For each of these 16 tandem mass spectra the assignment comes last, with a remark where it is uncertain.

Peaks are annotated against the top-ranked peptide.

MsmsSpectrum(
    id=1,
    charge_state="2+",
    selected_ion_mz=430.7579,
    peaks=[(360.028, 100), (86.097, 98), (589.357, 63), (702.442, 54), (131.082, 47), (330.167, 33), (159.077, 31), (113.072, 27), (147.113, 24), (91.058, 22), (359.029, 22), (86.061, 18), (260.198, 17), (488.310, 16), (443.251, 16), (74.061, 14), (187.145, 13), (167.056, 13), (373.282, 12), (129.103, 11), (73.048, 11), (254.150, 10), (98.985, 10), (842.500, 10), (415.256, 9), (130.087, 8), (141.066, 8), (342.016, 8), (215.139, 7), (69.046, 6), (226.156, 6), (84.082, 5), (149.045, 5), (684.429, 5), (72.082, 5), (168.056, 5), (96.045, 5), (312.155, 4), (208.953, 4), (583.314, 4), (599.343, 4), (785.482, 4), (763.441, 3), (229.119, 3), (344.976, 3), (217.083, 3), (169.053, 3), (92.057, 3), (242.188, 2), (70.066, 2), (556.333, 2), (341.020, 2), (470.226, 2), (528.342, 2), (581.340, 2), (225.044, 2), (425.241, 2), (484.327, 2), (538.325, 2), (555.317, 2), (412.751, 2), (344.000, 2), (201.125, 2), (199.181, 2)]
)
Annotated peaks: {"147.113": "y1", "260.198": "y2", "373.282": "y3", "488.310": "y4", "589.357": "y5", "702.442": "y6", "159.077": "b2", "129.103": "y1-18", "130.087": "y1-17", "242.188": "y2-18", "684.429": "y6-18", "785.482": "y7-18", "141.066": "b2-18", "254.150": "b3-18", "470.226": "b5-18", "583.314": "b6-18", "131.082": "a2", "187.145": "int(TL-28)", "201.125": "int(DL-28)", "215.139": "int(TL)", "217.083": "int(TD)", "229.119": "int(DL)", "312.155": "int(LTD-18)", "330.167": "int(LTD)", "443.251": "int(LTDL)", "74.061": "imm. T", "84.082": "imm. K-17", "86.097": "imm. L/I"}
Shortlist:
- GTLTDLLK, probability 98%

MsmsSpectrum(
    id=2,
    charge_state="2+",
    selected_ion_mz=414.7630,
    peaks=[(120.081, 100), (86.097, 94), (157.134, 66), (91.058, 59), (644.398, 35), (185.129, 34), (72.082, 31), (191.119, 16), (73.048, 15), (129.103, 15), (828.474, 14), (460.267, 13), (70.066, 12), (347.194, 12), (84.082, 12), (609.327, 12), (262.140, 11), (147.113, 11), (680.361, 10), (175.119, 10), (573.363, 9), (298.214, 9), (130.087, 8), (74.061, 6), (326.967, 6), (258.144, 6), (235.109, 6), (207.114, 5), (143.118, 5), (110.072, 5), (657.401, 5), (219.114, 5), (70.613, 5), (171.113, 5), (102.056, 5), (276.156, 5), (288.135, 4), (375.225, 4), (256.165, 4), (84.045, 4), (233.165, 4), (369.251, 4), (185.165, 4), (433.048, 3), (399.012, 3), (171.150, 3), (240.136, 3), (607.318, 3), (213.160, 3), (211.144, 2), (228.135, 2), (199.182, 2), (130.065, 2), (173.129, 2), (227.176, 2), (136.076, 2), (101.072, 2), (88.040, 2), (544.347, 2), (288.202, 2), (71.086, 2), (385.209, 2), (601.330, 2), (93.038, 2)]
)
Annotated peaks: {"147.113": "y1", "276.156": "y2", "347.194": "y3", "573.363": "y5", "644.398": "y6", "185.129": "b2", "256.165": "b3", "369.251": "b4", "129.103": "y1-18", "130.087": "y1-17", "258.144": "y2-18", "157.134": "a2", "298.214": "int(LAL)", "84.045": "imm. E-18", "84.082": "imm. K-17", "86.097": "imm. L/I", "102.056": "imm. E"}
Shortlist:
- ALALLAEK, probability 80%

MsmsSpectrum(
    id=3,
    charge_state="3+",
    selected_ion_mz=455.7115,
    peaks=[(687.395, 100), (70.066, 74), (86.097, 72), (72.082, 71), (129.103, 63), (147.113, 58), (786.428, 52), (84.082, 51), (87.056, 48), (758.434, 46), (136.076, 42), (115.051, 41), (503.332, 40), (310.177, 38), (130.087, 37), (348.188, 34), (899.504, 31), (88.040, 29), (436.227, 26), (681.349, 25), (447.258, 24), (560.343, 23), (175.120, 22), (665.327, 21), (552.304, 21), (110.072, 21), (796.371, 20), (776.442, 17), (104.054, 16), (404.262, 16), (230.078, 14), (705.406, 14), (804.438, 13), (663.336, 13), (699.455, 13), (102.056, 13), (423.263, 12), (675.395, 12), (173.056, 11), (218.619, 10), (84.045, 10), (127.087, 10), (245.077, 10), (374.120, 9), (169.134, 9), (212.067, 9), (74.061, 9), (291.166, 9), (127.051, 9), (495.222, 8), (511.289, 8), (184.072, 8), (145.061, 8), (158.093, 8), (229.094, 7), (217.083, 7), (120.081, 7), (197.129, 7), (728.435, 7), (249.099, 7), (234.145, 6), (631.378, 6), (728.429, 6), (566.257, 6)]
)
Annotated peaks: none
Shortlist: no reliable match

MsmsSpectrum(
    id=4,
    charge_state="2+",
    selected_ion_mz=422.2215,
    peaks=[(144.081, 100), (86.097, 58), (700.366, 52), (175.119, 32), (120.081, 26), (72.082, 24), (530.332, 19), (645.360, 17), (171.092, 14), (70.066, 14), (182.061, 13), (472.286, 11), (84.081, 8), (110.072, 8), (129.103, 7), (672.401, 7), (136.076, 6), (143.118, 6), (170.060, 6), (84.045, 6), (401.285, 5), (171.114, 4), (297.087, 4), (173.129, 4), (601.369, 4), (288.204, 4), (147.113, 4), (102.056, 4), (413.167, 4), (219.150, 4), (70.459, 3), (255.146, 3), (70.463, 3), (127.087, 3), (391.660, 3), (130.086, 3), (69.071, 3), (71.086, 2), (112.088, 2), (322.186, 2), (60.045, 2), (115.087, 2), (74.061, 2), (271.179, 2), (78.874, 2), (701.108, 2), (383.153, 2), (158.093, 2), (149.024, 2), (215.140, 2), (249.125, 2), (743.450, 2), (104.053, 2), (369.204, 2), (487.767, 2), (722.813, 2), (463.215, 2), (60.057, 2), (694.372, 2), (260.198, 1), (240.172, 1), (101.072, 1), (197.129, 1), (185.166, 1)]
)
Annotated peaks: none
Shortlist: no peptide assigned

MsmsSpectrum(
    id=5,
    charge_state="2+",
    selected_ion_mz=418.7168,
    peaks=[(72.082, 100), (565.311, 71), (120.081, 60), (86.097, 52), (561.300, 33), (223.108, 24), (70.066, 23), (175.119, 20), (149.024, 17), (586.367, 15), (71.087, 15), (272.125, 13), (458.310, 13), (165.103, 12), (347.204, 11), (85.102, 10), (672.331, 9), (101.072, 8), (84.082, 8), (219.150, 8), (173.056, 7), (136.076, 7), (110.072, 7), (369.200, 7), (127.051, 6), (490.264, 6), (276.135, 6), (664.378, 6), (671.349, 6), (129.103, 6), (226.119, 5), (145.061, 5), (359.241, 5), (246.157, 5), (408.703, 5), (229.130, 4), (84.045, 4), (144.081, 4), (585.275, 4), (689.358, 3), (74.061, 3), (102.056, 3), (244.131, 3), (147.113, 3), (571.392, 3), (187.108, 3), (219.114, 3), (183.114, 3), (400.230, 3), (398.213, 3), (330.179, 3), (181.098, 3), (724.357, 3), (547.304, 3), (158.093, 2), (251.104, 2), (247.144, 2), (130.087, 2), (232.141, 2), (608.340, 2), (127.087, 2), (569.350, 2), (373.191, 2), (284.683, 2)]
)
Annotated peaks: {"175.119": "y1", "246.157": "y2", "347.204": "y3", "565.311": "y5", "664.378": "y6", "173.056": "b2", "272.125": "b3", "158.093": "y1-17", "229.130": "y2-17", "330.179": "y3-17", "400.230": "y4-18", "547.304": "y5-18", "145.061": "a2", "244.131": "a3", "219.114": "int(FA)", "219.150": "int(VF-28)", "247.144": "int(VF)", "72.082": "imm. V", "74.061": "imm. T", "120.081": "imm. F"}
Shortlist:
- GDVFATAR, probability 65%

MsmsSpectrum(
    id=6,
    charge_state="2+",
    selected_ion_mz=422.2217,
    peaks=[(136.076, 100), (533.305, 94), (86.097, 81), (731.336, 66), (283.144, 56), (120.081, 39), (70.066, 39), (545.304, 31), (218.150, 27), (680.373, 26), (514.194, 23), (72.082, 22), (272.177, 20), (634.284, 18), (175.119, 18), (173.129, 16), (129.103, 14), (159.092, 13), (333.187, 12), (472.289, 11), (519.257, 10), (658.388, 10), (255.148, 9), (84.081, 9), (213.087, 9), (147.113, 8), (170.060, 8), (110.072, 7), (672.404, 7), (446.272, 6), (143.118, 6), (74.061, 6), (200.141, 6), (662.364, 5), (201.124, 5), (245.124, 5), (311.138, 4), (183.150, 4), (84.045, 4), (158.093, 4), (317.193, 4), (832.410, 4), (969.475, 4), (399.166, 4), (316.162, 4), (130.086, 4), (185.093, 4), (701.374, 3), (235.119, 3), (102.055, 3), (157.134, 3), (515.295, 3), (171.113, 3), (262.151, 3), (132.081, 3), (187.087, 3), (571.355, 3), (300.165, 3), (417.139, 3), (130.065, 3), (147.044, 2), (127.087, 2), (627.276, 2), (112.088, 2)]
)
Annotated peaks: {"175.119": "y1", "262.151": "y2", "333.187": "y3", "446.272": "y4", "533.305": "y5", "680.373": "y6", "311.138": "b2", "158.093": "y1-17", "245.124": "y2-17", "316.162": "y3-17", "515.295": "y5-18", "662.364": "y6-18", "283.144": "a2", "173.129": "int(SL-28)", "201.124": "int(SL)", "86.097": "imm. L/I", "112.088": "imm. R-17", "120.081": "imm. F", "136.076": "imm. Y"}
Shortlist:
- YFSLASR, probability 98%

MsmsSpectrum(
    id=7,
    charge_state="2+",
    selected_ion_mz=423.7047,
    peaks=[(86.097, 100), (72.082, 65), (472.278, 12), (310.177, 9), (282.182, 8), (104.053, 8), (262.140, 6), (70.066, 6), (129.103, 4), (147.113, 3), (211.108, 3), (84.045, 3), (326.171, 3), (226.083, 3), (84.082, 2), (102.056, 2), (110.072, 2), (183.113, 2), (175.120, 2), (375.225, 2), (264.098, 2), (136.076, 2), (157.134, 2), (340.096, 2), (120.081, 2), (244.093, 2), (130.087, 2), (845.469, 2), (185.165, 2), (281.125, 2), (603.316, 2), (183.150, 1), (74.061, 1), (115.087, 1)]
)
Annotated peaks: {"147.113": "y1", "262.140": "y2", "375.225": "y3", "472.278": "y4", "603.316": "y5", "244.093": "b2", "129.103": "y1-18", "130.087": "y1-17", "226.083": "b2-18", "102.056": "a1", "326.171": "int(PLD)", "70.066": "imm. P", "84.045": "imm. E-18", "84.082": "imm. K-17", "86.097": "imm. L/I", "104.053": "imm. M"}
Shortlist:
- ENMPLDK, probability 90%

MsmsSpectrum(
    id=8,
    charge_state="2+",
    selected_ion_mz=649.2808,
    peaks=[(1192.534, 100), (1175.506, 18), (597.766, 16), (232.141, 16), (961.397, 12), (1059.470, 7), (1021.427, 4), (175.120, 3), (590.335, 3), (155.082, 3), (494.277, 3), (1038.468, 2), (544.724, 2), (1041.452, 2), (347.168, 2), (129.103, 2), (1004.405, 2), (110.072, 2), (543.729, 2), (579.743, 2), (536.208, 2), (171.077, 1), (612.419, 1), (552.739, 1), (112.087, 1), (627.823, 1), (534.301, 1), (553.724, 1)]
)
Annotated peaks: none
Shortlist: not identified

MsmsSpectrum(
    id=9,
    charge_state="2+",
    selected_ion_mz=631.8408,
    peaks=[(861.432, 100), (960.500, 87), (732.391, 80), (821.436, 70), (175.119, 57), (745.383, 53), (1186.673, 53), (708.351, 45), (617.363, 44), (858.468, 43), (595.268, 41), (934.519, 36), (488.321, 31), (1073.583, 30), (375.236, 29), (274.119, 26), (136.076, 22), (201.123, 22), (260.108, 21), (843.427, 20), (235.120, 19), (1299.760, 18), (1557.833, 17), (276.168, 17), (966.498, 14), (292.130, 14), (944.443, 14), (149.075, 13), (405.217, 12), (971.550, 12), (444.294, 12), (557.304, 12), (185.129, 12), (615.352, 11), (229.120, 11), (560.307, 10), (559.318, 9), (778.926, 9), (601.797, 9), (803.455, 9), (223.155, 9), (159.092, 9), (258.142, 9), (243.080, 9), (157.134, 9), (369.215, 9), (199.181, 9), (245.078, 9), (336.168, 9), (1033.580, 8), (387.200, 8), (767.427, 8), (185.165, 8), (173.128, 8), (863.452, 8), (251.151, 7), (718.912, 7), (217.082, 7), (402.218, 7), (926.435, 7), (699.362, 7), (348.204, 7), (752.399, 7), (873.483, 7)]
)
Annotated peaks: none
Shortlist: unidentified

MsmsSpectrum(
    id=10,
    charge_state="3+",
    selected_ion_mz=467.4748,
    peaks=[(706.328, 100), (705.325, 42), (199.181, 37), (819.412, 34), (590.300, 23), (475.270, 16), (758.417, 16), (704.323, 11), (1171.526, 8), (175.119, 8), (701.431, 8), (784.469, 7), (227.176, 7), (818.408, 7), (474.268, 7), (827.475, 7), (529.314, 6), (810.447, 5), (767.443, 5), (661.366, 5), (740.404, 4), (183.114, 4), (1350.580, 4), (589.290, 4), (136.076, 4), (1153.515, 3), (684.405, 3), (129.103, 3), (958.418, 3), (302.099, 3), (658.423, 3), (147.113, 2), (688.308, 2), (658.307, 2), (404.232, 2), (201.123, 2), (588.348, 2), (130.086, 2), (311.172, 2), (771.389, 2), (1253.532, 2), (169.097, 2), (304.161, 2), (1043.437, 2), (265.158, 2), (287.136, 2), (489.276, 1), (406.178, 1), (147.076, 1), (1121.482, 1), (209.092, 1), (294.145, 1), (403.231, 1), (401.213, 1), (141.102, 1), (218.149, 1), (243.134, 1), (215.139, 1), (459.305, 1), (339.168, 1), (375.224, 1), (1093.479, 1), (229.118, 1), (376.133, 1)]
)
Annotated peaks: none
Shortlist: no peptide assigned

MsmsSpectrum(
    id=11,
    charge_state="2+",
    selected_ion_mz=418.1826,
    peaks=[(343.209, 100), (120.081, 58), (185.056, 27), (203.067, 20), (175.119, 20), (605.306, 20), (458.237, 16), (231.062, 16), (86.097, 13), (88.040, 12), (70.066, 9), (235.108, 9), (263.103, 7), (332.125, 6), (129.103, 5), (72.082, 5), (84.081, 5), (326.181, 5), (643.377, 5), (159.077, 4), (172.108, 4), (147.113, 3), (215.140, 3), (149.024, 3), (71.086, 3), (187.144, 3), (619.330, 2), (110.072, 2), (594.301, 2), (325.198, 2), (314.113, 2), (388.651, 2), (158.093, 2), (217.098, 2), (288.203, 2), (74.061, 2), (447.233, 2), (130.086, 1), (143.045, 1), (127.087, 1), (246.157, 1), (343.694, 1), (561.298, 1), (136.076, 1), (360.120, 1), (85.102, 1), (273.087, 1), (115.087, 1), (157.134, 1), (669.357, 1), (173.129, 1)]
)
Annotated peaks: {"175.119": "y1", "246.157": "y2", "343.209": "y3", "458.237": "y4", "605.306": "y5", "231.062": "b2", "158.093": "y1-17", "325.198": "y3-18", "326.181": "y3-17", "360.120": "b3-18", "88.040": "a1", "203.067": "a2", "235.108": "int(DF-28)", "263.103": "int(DF)", "70.066": "imm. P", "120.081": "imm. F"}
Shortlist:
- DDFDPAR, probability 90%

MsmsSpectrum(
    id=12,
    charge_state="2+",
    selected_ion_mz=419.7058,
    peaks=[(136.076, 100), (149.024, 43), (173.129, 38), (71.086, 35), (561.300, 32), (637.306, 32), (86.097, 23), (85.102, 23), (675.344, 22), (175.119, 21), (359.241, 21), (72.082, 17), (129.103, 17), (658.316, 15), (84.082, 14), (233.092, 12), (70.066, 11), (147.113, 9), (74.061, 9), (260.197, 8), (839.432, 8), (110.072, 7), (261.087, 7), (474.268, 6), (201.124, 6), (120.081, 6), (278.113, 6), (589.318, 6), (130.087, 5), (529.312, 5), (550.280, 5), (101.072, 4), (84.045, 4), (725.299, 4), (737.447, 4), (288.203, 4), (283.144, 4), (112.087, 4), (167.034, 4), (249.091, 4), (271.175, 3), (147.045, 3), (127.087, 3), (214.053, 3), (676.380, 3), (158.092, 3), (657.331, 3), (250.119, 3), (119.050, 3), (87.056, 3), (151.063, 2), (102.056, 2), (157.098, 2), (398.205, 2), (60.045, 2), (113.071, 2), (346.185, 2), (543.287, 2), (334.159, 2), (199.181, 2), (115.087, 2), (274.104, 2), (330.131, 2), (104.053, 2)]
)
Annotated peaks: {"175.119": "y1", "288.203": "y2", "359.241": "y3", "474.268": "y4", "561.300": "y5", "675.344": "y6", "278.113": "b2", "158.092": "y1-17", "271.175": "y2-17", "543.287": "y5-18", "657.331": "y6-18", "658.316": "y6-17", "261.087": "b2-17", "250.119": "a2", "274.104": "int(SDA)", "60.045": "imm. S", "86.097": "imm. L/I", "87.056": "imm. N", "112.087": "imm. R-17", "136.076": "imm. Y"}
Shortlist:
- YNSDALR, probability 98%

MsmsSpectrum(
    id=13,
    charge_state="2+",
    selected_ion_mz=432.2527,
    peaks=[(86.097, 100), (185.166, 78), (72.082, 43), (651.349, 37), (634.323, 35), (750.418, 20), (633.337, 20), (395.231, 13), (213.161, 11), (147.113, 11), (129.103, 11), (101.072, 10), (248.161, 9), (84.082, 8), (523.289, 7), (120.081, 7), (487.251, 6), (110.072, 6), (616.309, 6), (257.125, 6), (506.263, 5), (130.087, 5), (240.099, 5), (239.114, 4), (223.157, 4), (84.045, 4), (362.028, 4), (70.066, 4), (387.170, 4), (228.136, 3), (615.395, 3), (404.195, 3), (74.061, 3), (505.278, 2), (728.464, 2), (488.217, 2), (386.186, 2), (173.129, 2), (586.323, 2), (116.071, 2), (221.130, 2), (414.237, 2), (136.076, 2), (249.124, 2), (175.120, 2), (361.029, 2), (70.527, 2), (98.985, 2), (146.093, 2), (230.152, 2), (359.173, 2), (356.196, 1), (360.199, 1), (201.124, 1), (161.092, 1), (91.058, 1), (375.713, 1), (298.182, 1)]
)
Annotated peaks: {"147.113": "y1", "248.161": "y2", "395.231": "y3", "523.289": "y4", "651.349": "y5", "750.418": "y6", "375.713": "y6^2", "213.161": "b2", "129.103": "y1-18", "130.087": "y1-17", "230.152": "y2-18", "505.278": "y4-18", "506.263": "y4-17", "633.337": "y5-18", "634.323": "y5-17", "185.166": "a2", "221.130": "int(FT-28)", "228.136": "int(VQ)", "249.124": "int(FT)", "257.125": "int(QQ)", "356.196": "int(VQQ)", "404.195": "int(QQF)", "72.082": "imm. V", "74.061": "imm. T", "84.045": "imm. Q-17", "84.082": "imm. K-17", "86.097": "imm. L/I", "101.072": "imm. Q", "120.081": "imm. F"}
Shortlist:
- LVQQFTK, probability 98%

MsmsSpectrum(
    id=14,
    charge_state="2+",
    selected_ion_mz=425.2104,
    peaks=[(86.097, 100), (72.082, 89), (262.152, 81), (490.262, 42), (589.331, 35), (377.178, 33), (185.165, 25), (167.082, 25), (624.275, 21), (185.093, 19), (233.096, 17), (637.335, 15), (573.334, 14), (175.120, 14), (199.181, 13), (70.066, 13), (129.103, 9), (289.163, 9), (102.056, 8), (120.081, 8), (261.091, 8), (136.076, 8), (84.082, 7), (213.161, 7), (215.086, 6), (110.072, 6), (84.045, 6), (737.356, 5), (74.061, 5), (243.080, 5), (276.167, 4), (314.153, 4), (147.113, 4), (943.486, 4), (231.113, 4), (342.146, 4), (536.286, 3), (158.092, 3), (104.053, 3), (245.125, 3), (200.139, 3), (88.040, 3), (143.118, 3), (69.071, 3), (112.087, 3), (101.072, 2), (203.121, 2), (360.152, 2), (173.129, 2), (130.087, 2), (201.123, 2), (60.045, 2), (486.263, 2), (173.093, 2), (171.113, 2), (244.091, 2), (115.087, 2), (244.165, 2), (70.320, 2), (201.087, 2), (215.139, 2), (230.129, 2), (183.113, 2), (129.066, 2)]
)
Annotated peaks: {"175.120": "y1", "262.152": "y2", "377.178": "y3", "490.262": "y4", "589.331": "y5", "261.091": "b2", "158.092": "y1-17", "245.125": "y2-17", "243.080": "b2-18", "342.146": "b3-18", "102.056": "a1", "233.096": "a2", "185.165": "int(VL-28)", "213.161": "int(VL)", "60.045": "imm. S", "72.082": "imm. V", "84.045": "imm. E-18", "86.097": "imm. L/I", "88.040": "imm. D", "104.053": "imm. M", "112.087": "imm. R-17"}
Shortlist:
- EMVLDSR, probability 90%

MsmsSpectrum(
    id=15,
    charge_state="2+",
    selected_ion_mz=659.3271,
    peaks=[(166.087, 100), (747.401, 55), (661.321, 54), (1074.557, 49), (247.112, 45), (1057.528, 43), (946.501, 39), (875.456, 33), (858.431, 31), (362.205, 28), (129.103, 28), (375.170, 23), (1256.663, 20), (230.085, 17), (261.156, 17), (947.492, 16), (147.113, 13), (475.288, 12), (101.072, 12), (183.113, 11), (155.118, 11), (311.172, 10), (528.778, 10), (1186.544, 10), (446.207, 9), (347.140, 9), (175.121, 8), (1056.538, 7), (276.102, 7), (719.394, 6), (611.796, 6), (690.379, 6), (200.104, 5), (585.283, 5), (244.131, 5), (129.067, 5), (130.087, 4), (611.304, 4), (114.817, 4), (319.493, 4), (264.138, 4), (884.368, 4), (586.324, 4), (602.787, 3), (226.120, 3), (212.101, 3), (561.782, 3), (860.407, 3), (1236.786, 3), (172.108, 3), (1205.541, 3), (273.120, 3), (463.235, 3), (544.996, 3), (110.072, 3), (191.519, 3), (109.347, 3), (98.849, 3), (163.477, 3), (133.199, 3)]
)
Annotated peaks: none
Shortlist: unidentified

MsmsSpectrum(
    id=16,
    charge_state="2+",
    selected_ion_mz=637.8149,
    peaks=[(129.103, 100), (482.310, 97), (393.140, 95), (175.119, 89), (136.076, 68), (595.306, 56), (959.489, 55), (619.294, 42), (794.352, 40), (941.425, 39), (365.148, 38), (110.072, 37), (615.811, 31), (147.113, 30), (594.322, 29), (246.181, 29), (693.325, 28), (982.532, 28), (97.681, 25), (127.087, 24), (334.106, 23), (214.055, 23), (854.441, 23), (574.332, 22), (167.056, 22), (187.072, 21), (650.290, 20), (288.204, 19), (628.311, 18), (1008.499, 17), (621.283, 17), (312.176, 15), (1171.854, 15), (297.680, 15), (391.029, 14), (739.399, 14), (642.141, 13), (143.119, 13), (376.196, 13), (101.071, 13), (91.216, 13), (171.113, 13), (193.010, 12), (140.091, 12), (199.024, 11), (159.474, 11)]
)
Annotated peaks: none
Shortlist: no peptide assigned

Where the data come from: The biological material was derived from Enterobacter cloacae. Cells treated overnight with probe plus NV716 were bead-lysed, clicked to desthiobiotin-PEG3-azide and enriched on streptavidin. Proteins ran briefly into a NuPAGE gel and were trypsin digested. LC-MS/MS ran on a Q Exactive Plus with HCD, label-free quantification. Protein digestion was performed with trypsin. The instrument in this experiment was Q Exactive Plus. Fragment peaks have been charge-reduced to 1+ wherever their charge could be determined.